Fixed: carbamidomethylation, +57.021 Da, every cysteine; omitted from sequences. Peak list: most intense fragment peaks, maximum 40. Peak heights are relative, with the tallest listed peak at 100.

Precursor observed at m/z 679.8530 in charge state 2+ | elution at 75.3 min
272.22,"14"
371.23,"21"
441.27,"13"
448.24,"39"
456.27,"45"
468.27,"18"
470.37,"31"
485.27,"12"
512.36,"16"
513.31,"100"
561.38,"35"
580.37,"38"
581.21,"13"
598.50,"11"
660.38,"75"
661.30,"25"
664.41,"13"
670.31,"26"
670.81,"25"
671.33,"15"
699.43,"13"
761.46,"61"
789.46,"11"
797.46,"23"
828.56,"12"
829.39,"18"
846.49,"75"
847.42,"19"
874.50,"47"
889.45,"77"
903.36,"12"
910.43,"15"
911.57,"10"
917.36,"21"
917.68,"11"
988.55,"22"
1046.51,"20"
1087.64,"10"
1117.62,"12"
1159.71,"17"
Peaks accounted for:
- y2, 272.22
- y4, 456.27
- y5, 513.31
- y6, 660.38
- y7, 761.46
- y8, 874.50
- y10, 1117.62
- b5, 485.27
- b6, 598.50
- b7, 699.43
- b8, 846.49
- b9, 903.36
- b11, 1087.64
- b5-17, 468.27
- b6-18, 580.37
- b8-17, 829.39
- prec-18^2, 670.81
- b6-18 iso1, 581.21
- y6 iso1, 661.30
- b8 iso1, 847.42
Best hit: LGANELTFGPSPR
Estimated probability: 0.98
Error: -5.6 ppm
Share of listed intensity explained: 59%
Source protein: Aminotransferase class I/classII large domain-containing protein (AB1Y20_015718, A0AB34JYK1)
Neutral mass: 1357.691 Da
Order taken from the database: L1-A3, N4-E5, P10-S11, P12-R13

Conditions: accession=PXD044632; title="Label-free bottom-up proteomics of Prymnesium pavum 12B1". The specimen is from Prymnesium parvum. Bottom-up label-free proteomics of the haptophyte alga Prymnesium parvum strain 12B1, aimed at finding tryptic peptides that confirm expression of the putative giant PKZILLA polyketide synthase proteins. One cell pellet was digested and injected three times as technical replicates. Experimental condition: strain: 12B1; material: lyophilized cell pellet; extract: tryptic peptides (urea/SDS lysate). Cleaved with trypsin. Which instrument and fragmentation? Orbitrap Fusion and CID. Fragment tolerance: 0.5 m/z.